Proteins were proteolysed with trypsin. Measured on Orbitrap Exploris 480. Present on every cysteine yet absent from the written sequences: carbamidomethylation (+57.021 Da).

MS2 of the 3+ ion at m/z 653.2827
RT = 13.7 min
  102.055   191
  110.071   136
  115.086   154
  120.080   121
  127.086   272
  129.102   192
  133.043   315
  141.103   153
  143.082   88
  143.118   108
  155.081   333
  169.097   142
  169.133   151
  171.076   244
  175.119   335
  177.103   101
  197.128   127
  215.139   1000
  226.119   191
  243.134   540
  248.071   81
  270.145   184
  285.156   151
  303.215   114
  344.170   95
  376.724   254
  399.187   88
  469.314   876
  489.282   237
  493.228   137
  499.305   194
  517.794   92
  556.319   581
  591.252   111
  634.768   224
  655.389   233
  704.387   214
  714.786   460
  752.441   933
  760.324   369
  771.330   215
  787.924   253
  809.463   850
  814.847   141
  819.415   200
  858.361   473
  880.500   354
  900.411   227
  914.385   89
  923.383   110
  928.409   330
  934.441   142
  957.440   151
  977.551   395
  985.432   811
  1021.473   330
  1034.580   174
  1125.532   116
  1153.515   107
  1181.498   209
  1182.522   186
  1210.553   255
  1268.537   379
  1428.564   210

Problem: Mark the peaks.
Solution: 303.215 (y2 +RK); 704.387 (y5 +CLQ); 819.415 (y6 +D); 934.441 (y7 +D); 1021.473 (y8 +S); 1181.498 (y9 +C); 591.252 (y9++); 1268.537 (y10 +S); 634.768 (y10++); 1428.564 (y11 +C); 714.786 (y11++); 771.330 (y12++ +L); 814.847 (y13++ +S); 858.361 (y14++ +S); 243.134 (b2 +LE); 129.102 (y1-H2O); 399.187 (b4-H2O); 215.139 (a2); 102.055 (imm. E); 133.043 (imm. C(cam))

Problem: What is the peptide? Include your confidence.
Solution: LESSLCSCSDDCLQRK
Probability: 99%

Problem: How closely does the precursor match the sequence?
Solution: The m/z calculates to 653.2853, so the error is -3.9 ppm.

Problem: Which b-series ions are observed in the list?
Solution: b2.